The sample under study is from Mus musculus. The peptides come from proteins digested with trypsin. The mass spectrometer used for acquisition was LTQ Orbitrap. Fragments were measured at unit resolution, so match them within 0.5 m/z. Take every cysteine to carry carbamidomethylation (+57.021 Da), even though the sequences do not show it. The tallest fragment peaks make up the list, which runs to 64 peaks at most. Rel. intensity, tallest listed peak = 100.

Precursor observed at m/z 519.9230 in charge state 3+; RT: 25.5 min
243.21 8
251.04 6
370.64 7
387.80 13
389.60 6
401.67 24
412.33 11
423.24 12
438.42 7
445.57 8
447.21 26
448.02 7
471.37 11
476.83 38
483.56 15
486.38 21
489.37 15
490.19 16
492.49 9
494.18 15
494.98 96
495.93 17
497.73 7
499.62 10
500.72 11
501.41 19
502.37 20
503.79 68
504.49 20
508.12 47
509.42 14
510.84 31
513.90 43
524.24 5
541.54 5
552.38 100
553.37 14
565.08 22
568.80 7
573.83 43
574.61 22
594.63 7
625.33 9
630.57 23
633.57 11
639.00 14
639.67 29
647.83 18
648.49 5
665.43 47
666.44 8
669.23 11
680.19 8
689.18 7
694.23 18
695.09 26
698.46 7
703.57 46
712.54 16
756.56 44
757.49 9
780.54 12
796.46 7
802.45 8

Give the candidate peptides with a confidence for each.
R(+6)MEELHSQEMQK(+6)
Match confidence: 99%
Lower-ranked matches: -

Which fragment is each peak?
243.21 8 ?
251.04 6 ?
370.64 7 ?
387.80 13 ?
389.60 6 ?
401.67 24 ?
412.33 11 y3
423.24 12 b3
438.42 7 y7-H2O++
445.57 8 b7++
447.21 26 y7++
448.02 7 ?
471.37 11 ?
476.83 38 ?
483.56 15 ?
486.38 21 ?
489.37 15 ?
490.19 16 ?
492.49 9 ?
494.18 15 ?
494.98 96 ?
495.93 17 ?
497.73 7 ?
499.62 10 ?
500.72 11 ?
501.41 19 ?
502.37 20 ?
503.79 68 y8++
504.49 20 ?
508.12 47 ?
509.42 14 b8++
510.84 31 ?
513.90 43 ?
524.24 5 ?
541.54 5 y4
552.38 100 b4
553.37 14 b4 M+1
565.08 22 ?
568.80 7 ?
573.83 43 b9++
574.61 22 ?
594.63 7 ?
625.33 9 ?
630.57 23 ?
633.57 11 ?
639.00 14 ?
639.67 29 b10++
647.83 18 ?
648.49 5 b5-NH3
665.43 47 b5
666.44 8 b5 M+1
669.23 11 y5
680.19 8 ?
689.18 7 ?
694.23 18 ?
695.09 26 ?
698.46 7 y11++
703.57 46 b11++
712.54 16 ?
756.56 44 y6
757.49 9 y6 M+1
780.54 12 ?
796.46 7 ?
802.45 8 b6

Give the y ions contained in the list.
y3, y4, y5, y6, y7, y8 and y11.